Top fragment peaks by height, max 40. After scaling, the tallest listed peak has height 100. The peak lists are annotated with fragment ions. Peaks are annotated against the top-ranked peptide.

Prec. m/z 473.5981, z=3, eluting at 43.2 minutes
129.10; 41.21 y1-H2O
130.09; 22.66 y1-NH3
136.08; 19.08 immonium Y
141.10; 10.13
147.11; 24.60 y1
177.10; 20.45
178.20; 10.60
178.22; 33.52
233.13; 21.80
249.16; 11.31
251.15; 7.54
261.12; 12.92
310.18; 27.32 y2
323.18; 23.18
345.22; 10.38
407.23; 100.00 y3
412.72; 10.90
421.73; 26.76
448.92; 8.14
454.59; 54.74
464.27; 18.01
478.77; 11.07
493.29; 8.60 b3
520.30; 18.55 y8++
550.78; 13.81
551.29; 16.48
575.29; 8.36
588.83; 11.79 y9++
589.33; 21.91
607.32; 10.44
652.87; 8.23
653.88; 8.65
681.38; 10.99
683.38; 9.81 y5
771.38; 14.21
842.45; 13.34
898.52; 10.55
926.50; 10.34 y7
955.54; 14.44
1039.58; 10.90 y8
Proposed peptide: K[+114.0429]HLDKYIPYK
Confidence: firm
Other candidates: none
Elemental formula: C67H103N17O17
Error: +0.5 ppm
Matched intensity: 41%
Backbone bonds with an ion: 7 of 9
Source protein: E3 ubiquitin-protein ligase RNF213 (RNF213, Q63HN8)
Position in protein: 442-451
Species: Homo sapiens

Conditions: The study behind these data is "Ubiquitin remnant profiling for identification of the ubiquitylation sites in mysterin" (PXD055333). Sample origin: Homo sapiens. Recorded for this sample: strain: HEK293T; material: cells; genotype: mysterin ATPase mutant (K2426A/K2775A) overexpression; extract: K-ε-GG ubiquitin remnant peptide enrichment. Digestion: trypsin. Setup: Orbitrap Fusion Lumos, HCD.